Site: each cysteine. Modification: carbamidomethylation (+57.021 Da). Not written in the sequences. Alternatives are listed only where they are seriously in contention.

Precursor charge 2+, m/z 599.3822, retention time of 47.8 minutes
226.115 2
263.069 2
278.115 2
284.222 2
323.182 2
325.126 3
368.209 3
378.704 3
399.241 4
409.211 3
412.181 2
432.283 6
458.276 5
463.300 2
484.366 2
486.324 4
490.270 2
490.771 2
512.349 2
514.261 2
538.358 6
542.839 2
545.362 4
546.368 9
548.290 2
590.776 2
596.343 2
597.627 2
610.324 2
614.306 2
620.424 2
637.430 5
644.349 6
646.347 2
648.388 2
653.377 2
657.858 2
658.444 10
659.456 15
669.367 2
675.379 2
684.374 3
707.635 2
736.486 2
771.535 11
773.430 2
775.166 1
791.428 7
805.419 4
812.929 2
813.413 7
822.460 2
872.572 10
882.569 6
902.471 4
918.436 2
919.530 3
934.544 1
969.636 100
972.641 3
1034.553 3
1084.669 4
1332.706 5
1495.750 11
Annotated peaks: {"y4": 432.283, "y5 +I": 545.362, "y6 +L": 658.444, "y7 +I": 771.535, "y8 +T": 872.572, "y9 +P": 969.636, "y10 +D": 1084.669, "y10²⁺": 542.839, "b6": 653.377, "b4-H2O": 409.211, "internal PTILI": 538.358, "internal PTILIV": 637.430}
Putative peptide: LDPTILIVVSK
Certainty: 99%
Lower-ranked matches: none close
Calculated monoisotopic mass: 1196.7380 Da; Error: +9.9 ppm; Explained intensity: 50%; Cleavages seen: 7 of 10; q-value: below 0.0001; Protein match: TLP18.3, Psb32 and MOLO-1 founding protein of phosphatase (SAMN05444388_102212, A0A1M5IRN7); Taxon: Flavobacterium johnsoniae; Order not fixed by the main ion series: V8-K11

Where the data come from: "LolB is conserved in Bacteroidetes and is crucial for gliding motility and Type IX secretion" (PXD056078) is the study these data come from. The analysed material came from Flavobacterium johnsoniae. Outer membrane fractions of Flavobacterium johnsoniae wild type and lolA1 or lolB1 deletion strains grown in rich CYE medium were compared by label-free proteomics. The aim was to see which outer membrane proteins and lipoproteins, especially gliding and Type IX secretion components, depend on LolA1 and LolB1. Digestion enzyme: trypsin. The data come from timsTOF Pro.